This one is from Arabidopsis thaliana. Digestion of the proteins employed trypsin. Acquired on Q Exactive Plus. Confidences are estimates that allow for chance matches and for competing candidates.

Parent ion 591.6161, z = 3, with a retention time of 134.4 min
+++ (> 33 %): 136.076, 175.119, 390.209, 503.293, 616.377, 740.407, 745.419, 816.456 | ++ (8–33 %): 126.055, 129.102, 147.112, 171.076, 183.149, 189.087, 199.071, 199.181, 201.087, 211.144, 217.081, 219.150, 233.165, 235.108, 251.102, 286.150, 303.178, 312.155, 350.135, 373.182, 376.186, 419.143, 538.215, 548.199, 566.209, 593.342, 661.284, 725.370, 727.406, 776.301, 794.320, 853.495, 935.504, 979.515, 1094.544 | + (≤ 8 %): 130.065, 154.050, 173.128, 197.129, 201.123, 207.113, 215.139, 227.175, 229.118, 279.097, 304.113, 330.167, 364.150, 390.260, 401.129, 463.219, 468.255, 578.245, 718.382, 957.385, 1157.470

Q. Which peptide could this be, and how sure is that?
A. SESDFLDYAELISQR (confidence 0.99)

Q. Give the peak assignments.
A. 136.076: Imm-Y | 173.128: int(IS-28) | 175.119: y1 | 189.087: a2 | 199.071: b2-18 | 199.181: int(LI-28) | 201.087: int(AE) | 201.123: int(IS) | 207.113: int(YA-28) | 217.081: b2 | 227.175: int(LI) | 229.118: int(LD) | 235.108: int(YA) | 251.102: int(DY-28) | 279.097: int(DY) | 286.150: y2-17 | 303.178: y2 | 304.113: b3 | 350.135: int(SDF) | 364.150: int(YAE) | 373.182: y3-17 | 376.186: int(DFL) | 390.209: y3 | 401.129: b4-18 | 419.143: b4 | 463.219: int(SDFL) | 503.293: y4 | 538.215: a5 | 548.199: b5-18 | 566.209: b5 | 616.377: y5 | 661.284: b6-18 | 727.406: y6-18 | 745.419: y6 | 776.301: b7-18 | 794.320: b7 | 816.456: y7 | 957.385: b8 | 979.515: y8 | 1094.544: y9 | 1157.470: b10

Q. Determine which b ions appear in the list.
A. b2, b3, b4, b5, b7, b8 and b10.